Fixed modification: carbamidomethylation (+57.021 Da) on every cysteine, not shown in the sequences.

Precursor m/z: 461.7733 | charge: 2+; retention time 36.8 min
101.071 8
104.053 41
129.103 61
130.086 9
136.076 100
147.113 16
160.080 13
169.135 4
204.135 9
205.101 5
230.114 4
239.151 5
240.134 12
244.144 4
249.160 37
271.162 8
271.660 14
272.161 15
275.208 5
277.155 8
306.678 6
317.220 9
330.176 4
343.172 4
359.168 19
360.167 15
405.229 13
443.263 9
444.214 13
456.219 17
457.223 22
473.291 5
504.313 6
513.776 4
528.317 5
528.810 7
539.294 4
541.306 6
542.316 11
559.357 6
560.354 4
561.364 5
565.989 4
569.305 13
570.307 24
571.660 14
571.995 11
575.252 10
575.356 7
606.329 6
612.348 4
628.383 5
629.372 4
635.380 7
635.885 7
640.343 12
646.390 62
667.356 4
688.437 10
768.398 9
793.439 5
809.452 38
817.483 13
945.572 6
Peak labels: 147.113 = y(1) +K, 204.135 = y(2) +G, 317.220 = y(3) +L, 559.357 = y(5) +NK, 646.390 = y(6) +S, 809.452 = y(7) +Y, 405.229 = y(7)^2, 277.155 = b(2) +IY, 606.329 = b(5) +SNK, 129.103 = y(1)-H2O, 130.086 = y(1)-NH3, 628.383 = y(6)-H2O, 249.160 = a(2), 330.176 = internal-SNK, 443.263 = internal-SNKL, 136.076 = immonium Y
Putative peptide: IYSNKLGK (confidence 0.99)
Calculated monoisotopic mass: 921.5284 Da | Intensity explained: 46% | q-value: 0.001 | Order taken from the database: N4-K5

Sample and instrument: The sample: material: tempeh; extract: SDS lysate, S-Trap tryptic peptides. The proteins were cleaved with trypsin. Fragment spectra were generated by HCD and measured on Orbitrap Exploris 480.